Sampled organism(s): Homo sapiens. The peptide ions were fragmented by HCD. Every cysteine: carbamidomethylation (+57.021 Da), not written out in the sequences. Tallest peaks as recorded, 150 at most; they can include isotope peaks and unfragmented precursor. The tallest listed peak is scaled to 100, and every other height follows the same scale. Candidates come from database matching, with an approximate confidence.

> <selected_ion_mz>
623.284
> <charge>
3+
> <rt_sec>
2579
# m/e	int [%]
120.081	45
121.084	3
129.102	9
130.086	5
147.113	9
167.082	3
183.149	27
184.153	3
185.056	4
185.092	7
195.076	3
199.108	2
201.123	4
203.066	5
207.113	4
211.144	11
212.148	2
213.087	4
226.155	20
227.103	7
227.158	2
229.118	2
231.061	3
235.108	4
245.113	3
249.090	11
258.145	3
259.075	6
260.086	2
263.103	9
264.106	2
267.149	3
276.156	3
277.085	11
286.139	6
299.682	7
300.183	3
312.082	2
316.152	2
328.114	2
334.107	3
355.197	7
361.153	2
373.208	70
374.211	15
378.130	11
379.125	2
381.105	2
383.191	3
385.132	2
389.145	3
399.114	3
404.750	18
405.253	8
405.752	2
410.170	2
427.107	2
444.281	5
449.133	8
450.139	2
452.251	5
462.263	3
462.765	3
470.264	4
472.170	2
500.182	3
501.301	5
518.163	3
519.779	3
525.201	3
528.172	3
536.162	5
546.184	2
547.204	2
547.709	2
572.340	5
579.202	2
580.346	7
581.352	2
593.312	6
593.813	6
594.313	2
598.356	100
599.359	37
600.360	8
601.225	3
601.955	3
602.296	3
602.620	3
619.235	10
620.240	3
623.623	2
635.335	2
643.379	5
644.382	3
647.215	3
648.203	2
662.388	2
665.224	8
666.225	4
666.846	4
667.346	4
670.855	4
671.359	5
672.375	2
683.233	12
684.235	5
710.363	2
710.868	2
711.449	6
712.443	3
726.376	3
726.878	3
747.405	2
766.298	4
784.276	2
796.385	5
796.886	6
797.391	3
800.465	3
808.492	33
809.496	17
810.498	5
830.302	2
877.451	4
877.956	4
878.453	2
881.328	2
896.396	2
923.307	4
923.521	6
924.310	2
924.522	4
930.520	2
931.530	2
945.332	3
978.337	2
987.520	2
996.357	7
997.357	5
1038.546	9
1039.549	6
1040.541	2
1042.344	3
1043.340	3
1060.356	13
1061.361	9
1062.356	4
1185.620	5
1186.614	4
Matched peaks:
- y5, 598.356
- y3, 373.208
- imm(F), 120.081
- y5 isotope, 599.359
- y7, 808.492
- internal-PI-CO, 183.149
- internal-PK, 226.155
- y7^2, 404.750
- y7 isotope, 809.496
- y3 isotope, 374.211
- b9, 1060.356
- b6, 683.233
- internal-PI, 211.144
- a2, 249.090
- b2, 277.085
- internal-FDD, 378.130
- b6-CH4SO, 619.235
- y9, 1038.546
- y1-H2O, 129.102
- b9 isotope, 1061.361
- internal-FD, 263.103
- y1, 147.113
- y5 2nd isotope, 600.360
- b4, 449.133
- b6-H2O, 665.224
- y7^2 isotope, 405.253
- b9-CH4SO, 996.357
- y5^2, 299.682
- y5-H2O, 580.346
- y3-H2O, 355.197
- internal-PE, 227.103
- y14^2 isotope, 796.886
- y8, 923.521
- y10^2, 593.312
- b2-H2O, 259.075
- y9 isotope, 1039.549
- y10^2 isotope, 593.813
- y7 2nd isotope, 810.498
- y1-NH3, 130.086
- b5, 536.162
- y10, 1185.620
- y4, 501.301
- b9-CH4SO isotope, 997.357
- b6 isotope, 684.235
- y14^2, 796.385
- internal-PKPE, 452.251
- internal-DS, 203.066
- y11^2, 666.846
- b2-CH4SO, 213.087
- internal-SF, 235.108
- y8 isotope, 924.522
- y10 isotope, 1186.614
- y11^2 isotope, 667.346
- internal-DS-H2O, 185.056
- b6-H2O isotope, 666.225
- b9 2nd isotope, 1062.356
- internal-SF-CO, 207.113
- imm(F) isotope, 121.084
- internal-PI-CO isotope, 184.153
- b8, 945.332
- y2, 276.156
- b6-CH4SO isotope, 620.240
- b3, 334.107
- internal-DD, 231.061
- y9^2, 519.779
- y2-H2O, 258.145
- y8^2, 462.263
- y14^2 2nd isotope, 797.391
- y8^2 isotope, 462.765
- precursor-CH4SO^3, 601.955
- b9-H2O, 1042.344
- y5^2 isotope, 300.183
- internal-FFDD, 525.201
- b9-H2O isotope, 1043.340
- internal-PK isotope, 227.158
- y12^2 isotope, 710.868
- y7^2 2nd isotope, 405.752
- internal-DDP, 328.114
- internal-GDS, 260.086
- y5-H2O isotope, 581.352
- b8-CH4SO, 881.328
- b7, 830.302
- internal-PE-CO, 199.108
- y10^2 2nd isotope, 594.313
- y12^2, 710.363
- b4 isotope, 450.139
- internal-FFD, 410.170
- internal-PIPKPE, 662.388
- internal-PI isotope, 212.148
- internal-FD isotope, 264.106
- b5-CH4SO, 472.170
Call: M[Oxidation]EGDSFFDDPIPKPEK
Confidence: 99%
Not ruled out: none found
PTMs: oxidation on M1
Chemical formula: C83H122N18O29S
Calculated mass: 1866.8346 Da
From protein: Centrosomal protein 43 (CEP43, O95684)
Position in protein: 250-265
Taxon: Homo sapiens